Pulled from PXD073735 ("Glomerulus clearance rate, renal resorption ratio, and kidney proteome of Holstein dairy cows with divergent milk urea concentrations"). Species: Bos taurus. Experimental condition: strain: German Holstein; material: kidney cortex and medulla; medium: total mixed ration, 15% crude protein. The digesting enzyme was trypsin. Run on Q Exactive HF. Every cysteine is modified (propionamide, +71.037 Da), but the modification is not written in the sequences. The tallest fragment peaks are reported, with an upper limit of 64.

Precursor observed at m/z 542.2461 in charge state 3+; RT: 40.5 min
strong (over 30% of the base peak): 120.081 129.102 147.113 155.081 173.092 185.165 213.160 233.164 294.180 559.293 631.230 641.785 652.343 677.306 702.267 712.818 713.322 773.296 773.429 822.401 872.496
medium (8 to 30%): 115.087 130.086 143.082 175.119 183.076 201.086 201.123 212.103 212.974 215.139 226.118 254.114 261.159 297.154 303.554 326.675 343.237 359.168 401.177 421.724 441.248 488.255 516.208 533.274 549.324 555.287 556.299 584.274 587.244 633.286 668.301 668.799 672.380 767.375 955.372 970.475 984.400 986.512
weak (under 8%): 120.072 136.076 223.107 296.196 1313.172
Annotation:
147.11,y1 +K
294.18,y2 +F
441.25,y3 +F
555.29,y4 +N
652.34,y5 +P
326.68,y5++
767.38,y6 +D
584.27,y9++ +RED
641.79,y10++ +D
677.31,y11++ +A
712.82,y12++ +A
201.09,b2 +EA
129.10,y1-H2O
130.09,y1-NH3
668.30,y11-H2O++
668.80,y11-NH3++
183.08,b2-H2O
254.11,b3-H2O
955.37,b9-H2O
173.09,a2
115.09,internal AA-CO
143.08,internal AA
212.10,internal PN
359.17,internal PNF
401.18,internal DRE
120.08,immonium F
713.32,y12++ iso1
Leading candidate: EAAADREDDPNFFK
Confidence: 0.99
Alternative assignments: n/a
Monoisotopic mass: 1623.7165 Da | Precursor mass error: -0.0 ppm | Cleavages seen: 10 of 13 | Neutral mass: 1623.716 Da | Termini: one end was not made by the enzyme